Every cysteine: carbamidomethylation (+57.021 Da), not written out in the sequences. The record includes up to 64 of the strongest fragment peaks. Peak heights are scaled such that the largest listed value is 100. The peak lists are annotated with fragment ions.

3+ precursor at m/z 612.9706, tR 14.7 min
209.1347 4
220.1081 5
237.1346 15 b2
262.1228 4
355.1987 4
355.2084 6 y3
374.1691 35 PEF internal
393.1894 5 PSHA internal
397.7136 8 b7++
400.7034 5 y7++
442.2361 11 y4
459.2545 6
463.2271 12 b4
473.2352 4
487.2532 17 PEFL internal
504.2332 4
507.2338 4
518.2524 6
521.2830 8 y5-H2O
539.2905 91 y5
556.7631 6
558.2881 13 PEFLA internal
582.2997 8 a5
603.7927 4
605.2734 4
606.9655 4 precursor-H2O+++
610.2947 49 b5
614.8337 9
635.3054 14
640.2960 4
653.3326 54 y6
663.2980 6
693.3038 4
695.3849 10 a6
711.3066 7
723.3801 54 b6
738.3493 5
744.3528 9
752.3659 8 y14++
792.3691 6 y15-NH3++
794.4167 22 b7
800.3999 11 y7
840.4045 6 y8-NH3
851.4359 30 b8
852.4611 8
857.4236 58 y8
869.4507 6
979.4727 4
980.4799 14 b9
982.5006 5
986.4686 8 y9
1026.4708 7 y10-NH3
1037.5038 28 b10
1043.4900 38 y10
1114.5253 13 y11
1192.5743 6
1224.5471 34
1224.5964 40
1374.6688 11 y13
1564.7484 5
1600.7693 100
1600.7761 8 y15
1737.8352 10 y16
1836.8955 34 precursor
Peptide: VHPEFLAGEGFNPSHAK (prob. 99%)
Error: -3.0 ppm
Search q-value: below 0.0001
Measured neutral mass: 1835.890 Da
Order not fixed by the main ion series: H15-K17

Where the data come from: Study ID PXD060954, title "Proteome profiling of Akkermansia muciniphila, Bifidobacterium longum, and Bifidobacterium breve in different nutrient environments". Organism of origin: Akkermansia muciniphila ATCC BAA-835. The peptides result from digestion with trypsin. Run on timsTOF Pro.